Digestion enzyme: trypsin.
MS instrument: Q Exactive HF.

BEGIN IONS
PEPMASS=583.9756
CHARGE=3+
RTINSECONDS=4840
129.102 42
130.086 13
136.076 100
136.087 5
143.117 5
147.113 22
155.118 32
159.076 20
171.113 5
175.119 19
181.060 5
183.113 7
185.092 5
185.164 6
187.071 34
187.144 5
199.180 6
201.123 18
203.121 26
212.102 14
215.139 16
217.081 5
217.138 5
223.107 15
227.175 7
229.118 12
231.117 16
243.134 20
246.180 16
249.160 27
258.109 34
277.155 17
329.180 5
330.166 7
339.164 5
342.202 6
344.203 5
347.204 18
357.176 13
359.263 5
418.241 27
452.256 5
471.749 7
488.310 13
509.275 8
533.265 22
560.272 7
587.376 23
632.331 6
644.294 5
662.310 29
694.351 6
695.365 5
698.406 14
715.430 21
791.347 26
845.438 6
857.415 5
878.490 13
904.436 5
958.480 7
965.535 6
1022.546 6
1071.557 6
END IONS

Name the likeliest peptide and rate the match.
VMIESPAGSYQVEIVK [99%]

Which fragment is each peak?
136.076 -> immonium Y, 129.102 -> y_1-H2O, 203.121 -> a_2, 587.376 -> y_5, 147.113 -> y_1, 715.430 -> y_6, 231.117 -> b_2, 246.180 -> y_2, 698.406 -> y_6-NH3, 878.490 -> y_7, 130.086 -> y_1-NH3, 488.310 -> y_4, 560.272 -> b_5, 330.166 -> internal-IES, 965.535 -> y_8, 1022.546 -> y_9, 342.202 -> internal-VEI, 359.263 -> y_3, 344.203 -> b_3
Further peaks fit a co-eluting peptide: GEAVITEVKGQVTDIEEDAATR (4+), giving 175.119 -> y_1, 187.071 -> b_2, 258.109 -> b_3, 347.204 -> y_3, 357.176 -> b_4, 418.241 -> y_4, 533.265 -> y_5, 662.310 -> y_6, 791.347 -> y_7, 904.436 -> y_8